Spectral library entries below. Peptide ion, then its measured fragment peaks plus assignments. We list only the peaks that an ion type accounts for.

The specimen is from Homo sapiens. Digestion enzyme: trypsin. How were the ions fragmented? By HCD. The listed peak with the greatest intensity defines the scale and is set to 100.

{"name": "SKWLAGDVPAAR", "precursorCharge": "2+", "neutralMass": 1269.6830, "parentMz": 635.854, "mz": [159.093, 169.135, 175.120, 197.129, 198.125, 216.136, 300.172, 371.210, 384.205, 397.222, 402.216, 414.250, 487.307, 513.319, 515.301, 519.776, 586.341, 628.344, 685.367, 756.405, 869.490, 1055.572], "intensity": [6, 3, 9, 3, 9, 39, 9, 7, 9, 8, 24, 16, 3, 61, 22, 10, 9, 10, 52, 100, 56, 56], "label": ["imm W", "internal-VP-CO", "y1", "internal-VP", "b2-H2O", "b2", "y3-NH3", "internal-WLA", "b3-H2O", "y4-NH3", "b3", "y4", "a4", "y5", "b4", "y10-NH3²⁺", "b5", "y6", "y7", "y8", "y9", "y10"]}
How sure: 99%